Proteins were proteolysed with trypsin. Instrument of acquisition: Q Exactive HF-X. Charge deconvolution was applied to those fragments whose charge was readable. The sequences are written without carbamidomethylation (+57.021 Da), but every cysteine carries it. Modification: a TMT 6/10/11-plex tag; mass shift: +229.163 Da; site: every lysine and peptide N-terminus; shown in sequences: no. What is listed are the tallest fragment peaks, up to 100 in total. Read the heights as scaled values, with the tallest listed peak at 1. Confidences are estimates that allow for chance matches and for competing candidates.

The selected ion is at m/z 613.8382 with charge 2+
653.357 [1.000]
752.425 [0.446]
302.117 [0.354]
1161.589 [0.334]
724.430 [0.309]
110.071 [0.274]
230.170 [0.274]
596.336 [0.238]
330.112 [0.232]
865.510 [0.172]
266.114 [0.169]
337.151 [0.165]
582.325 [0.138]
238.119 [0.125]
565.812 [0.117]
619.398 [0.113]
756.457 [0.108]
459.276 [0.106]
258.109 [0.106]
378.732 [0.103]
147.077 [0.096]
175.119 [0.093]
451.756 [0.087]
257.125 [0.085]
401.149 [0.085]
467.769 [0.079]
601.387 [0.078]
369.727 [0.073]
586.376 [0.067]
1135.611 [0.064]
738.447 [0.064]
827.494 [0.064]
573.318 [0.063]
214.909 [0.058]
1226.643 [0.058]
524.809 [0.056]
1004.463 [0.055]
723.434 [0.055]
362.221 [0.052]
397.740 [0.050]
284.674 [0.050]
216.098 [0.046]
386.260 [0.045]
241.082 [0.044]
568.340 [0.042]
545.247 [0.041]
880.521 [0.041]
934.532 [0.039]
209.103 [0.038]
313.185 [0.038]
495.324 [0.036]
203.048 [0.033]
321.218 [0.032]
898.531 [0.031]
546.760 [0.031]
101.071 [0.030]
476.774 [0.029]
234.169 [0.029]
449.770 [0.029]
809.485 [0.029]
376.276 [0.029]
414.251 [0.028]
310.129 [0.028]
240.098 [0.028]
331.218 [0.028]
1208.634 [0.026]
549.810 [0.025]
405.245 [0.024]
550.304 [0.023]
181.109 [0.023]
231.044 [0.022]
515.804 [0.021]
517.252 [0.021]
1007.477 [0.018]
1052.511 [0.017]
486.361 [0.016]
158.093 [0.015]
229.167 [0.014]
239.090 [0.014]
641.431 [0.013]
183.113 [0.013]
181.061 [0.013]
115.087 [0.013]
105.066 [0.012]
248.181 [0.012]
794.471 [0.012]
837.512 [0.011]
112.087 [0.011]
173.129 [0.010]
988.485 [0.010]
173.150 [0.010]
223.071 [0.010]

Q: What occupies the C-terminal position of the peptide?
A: Glutamine [Q].

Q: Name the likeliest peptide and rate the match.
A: TQHGVLSQQ
Certainty: 99%

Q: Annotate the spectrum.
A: b4 653.357 | b5 752.425 | a5 724.430 | immonium H 110.071 | whole tag 230.170 | b3 596.336 | b6 865.510 | b2 459.276 | y2-NH3 258.109 | y1 147.077 | y2-H2O 257.125 | b7-H2O++ 467.769 | a3 568.340 | b7-H2O 934.532 | immonium Q 101.071 | b7++ 476.774 | b1 331.218 | a6 837.512